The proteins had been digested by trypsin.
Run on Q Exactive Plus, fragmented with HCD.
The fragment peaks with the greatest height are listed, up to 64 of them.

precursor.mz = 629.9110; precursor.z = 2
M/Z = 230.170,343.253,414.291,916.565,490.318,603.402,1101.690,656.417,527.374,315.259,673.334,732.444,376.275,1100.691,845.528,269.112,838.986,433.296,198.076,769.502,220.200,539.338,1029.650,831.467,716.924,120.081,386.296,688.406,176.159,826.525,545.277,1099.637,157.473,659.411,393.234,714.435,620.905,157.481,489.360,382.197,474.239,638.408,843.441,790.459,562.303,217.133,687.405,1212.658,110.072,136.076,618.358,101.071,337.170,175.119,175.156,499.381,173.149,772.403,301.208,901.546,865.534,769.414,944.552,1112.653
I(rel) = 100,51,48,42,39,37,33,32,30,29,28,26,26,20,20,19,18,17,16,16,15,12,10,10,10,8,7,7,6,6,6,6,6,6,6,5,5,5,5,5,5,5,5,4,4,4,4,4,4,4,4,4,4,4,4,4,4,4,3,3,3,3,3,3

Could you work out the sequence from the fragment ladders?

The 2+ precursor at m/z 629.9110 corresponds to a neutral mass of 1257.807 Da.

y fragments, read from the C-terminus, starting with one water and one proton (19.018):
y1 376.275: +357.257 = K(+229.16)
y2 433.296: +57.021 = G
y3 490.318: +57.022 = G
y4 603.402: +113.084 = L/I
y5 732.444: +129.042 = E
y6 845.528: +113.084 = L/I
y7 916.565: +71.037 = A
Last y ion to whole peptide (MH+): 342.25 = L/I with the terminal +229.16

b series, N-terminal end first, starting from the mass of a proton (1.007):
b1 343.253: +342.246 = L/I with the terminal +229.16
b2 414.291: +71.038 = A
b3 527.374: +113.083 = L/I
b4 656.417: +129.043 = E
b5 769.502: +113.085 = L/I
b6 826.525: +57.023 = G
From the last b ion to the whole peptide (MH+ - H2O): 414.28 = possibly G + K(+229.16) (order not shown)

For the matched peptide, [TMT6plex]-IALELGGK[TMT6plex], the calculated mass is 1257.806 Da. Note that the steps do not separate L from I.

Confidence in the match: 99%
Fragment annotation: 230.170: cleaved tag | 315.259: a1 | 343.253: b1 | 376.275: y1 | 386.296: a2 | 414.291: b2 | 433.296: y2 | 490.318: y3 | 499.381: a3 | 527.374: b3 | 603.402: y4 | 620.905: precursor-H2O^2 | 638.408: b4-H2O | 656.417: b4 | 714.435: y5-H2O | 732.444: y5 | 769.502: b5 | 826.525: b6 | 845.528: y6 | 865.534: b7-H2O | 916.565: y7
Likely interfering peptide: [TMT6plex]-EDAQVAPFDEVK[TMT6plex]DQLK[TMT6plex], 4+, precursor 630.61. Ions: 474.239: b2 | 489.360: y2 | 545.277: b3 | 673.334: b4 | 772.403: b5 | 843.441: b6